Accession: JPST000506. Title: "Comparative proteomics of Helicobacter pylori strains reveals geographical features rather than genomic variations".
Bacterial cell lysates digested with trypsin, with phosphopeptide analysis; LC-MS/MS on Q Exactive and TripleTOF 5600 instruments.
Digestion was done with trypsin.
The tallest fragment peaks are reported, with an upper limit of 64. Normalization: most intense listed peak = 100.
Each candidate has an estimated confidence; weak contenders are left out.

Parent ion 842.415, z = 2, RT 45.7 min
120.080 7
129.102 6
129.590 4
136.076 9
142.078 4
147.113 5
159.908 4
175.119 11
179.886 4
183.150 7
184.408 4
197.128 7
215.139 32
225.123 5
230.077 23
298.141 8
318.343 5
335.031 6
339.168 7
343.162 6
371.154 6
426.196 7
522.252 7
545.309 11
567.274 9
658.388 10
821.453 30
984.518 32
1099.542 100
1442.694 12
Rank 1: ELDNIDYYLQLER
Posterior probability: 99%
Not ruled out: none found
PTMs: none | Calculated monoisotopic mass: 1682.8152 Da | Explained intensity: 72% | Backbone bonds with an ion: 6 of 12 | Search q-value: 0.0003 | Observed mass: 1682.815 Da | Residues whose order the peaks leave open: E1-I5, Q10-E12
Peak labels: y1 (175.119), y4 (545.309), y5 (658.388), y6 (821.453), y7 (984.518), y8 (1099.542), b2-H2O (225.123), b5-H2O (567.274), a2 (215.139), internal-DN (230.077), internal-LDN (343.162), imm(Y) (136.076)